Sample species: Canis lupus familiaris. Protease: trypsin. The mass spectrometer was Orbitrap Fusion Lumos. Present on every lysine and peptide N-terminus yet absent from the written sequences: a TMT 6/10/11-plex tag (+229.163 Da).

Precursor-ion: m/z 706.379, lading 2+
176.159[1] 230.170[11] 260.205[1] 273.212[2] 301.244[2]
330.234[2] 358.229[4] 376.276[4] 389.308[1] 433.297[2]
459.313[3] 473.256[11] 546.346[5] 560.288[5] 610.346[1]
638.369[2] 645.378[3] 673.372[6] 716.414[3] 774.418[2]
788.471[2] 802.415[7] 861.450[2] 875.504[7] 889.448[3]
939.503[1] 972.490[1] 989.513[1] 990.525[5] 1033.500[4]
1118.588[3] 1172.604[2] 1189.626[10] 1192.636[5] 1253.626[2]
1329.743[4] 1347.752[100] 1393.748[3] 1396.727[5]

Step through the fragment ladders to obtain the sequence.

The precursor has m/z 706.379 and charge 2+, which gives a neutral mass of 1410.743 Da.

Starting from water plus a proton (19.018), the y series reads from the C-terminus:
y1 376.276: +357.258 = K(+229.16)
y3 610.346: +234.070 = possibly M(+15.99) + S (order not shown)
y ion 939.503: +329.157 = a stretch that the mass alone does not identify
Difference between MH+ and the last y ion: 472.25 = possibly D + Q, or E + N, or G + W, after taking off the terminal +229.16 (order not shown)

b ladder, starting at 1.007 for a proton, read from the N-terminus:
b1 358.229: +357.222 = Q with the terminal +229.16
b2 473.256: +115.027 = D
b3 560.288: +87.032 = S
b4 673.372: +113.084 = L/I
b5 802.415: +129.043 = E
b6 889.448: +87.033 = S
What remains between the final b ion and the whole peptide (MH+, less water)? 504.29 = possibly K(+229.16) + M(+15.99) (order not shown)

Across the two ladders, b 889.448 to the complement of y 376.276: 147.03 = M(+15.99)

This spectrum was matched to QDSLESM[Oxidation]K, which has a computed mass of 1410.743 Da. Note that the steps do not separate L from I.

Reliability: high
Annotated peaks:
whole tag: 230.170
a1: 330.234
b1: 358.229
y1: 376.276
y2-64: 459.313
b2: 473.256
y3-64: 546.346
b3: 560.288
y3: 610.346
a4: 645.378
b4: 673.372
a5: 774.418
y5-64: 788.471
b5: 802.415
a6: 861.450
y6-64: 875.504
b6: 889.448
y6: 939.503
b7-64: 972.490
y7-64: 990.525